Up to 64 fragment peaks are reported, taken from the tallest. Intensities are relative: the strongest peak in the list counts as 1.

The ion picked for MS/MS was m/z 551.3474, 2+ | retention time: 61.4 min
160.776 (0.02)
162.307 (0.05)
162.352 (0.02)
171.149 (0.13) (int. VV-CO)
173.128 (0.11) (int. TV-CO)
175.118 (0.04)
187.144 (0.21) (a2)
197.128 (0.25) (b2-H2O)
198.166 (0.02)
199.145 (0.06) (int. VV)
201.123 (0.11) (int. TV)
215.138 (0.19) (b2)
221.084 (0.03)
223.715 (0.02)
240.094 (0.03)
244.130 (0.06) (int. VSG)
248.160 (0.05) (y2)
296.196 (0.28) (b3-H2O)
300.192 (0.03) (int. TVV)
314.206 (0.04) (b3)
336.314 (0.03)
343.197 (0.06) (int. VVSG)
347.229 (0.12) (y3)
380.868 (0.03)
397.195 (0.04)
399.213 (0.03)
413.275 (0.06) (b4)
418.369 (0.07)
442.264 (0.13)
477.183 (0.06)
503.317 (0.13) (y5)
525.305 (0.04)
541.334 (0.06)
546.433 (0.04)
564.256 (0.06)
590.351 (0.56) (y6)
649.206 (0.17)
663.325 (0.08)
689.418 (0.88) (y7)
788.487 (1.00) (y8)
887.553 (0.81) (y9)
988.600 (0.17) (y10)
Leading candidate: LTVVVSGVVTK
P(correct): 99%
Modifications: none
Monoisotopic mass: 1100.6805 Da
Precursor error: -0.2 ppm
Bonds covered: 8 of 10
Stretches of unproven order: G7-V8, T10-K11

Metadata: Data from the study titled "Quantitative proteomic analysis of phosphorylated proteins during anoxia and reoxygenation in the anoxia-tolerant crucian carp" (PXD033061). Source organism: Carassius carassius. Digest: trypsin. Instrument for these spectra: Q Exactive.